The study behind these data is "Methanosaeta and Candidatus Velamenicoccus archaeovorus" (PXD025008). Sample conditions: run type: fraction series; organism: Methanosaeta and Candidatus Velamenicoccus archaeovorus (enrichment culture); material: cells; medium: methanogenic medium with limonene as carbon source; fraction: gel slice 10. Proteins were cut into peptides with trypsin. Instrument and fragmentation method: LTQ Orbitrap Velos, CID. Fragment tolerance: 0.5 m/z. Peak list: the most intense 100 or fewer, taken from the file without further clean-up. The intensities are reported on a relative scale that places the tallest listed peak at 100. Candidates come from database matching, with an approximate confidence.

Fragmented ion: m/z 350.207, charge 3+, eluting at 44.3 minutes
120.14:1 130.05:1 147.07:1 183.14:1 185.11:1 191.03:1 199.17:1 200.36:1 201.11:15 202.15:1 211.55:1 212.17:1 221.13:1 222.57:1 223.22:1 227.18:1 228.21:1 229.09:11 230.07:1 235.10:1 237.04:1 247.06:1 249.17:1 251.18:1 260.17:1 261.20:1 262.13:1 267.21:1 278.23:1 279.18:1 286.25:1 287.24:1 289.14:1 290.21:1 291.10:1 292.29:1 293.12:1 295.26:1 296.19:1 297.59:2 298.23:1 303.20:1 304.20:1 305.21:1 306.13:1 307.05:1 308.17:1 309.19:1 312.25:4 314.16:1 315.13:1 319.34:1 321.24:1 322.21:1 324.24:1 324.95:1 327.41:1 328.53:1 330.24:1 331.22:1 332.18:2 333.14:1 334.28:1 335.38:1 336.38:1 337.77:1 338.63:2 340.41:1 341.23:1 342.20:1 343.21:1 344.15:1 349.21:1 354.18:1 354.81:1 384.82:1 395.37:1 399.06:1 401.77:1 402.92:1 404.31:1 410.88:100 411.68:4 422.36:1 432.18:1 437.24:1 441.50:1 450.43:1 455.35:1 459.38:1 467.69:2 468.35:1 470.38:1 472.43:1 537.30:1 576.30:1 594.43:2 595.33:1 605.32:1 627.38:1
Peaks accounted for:
a(2): 201.11
b(2): 229.09
y(5)++: 297.59
y(8)+++: 312.25
y(7)++: 410.88
y(8)++: 467.69
Rank 1: DILLGDFKK, confident
Chemical formula: C49H81N11O14
Calculated mass: 1047.5964 Da
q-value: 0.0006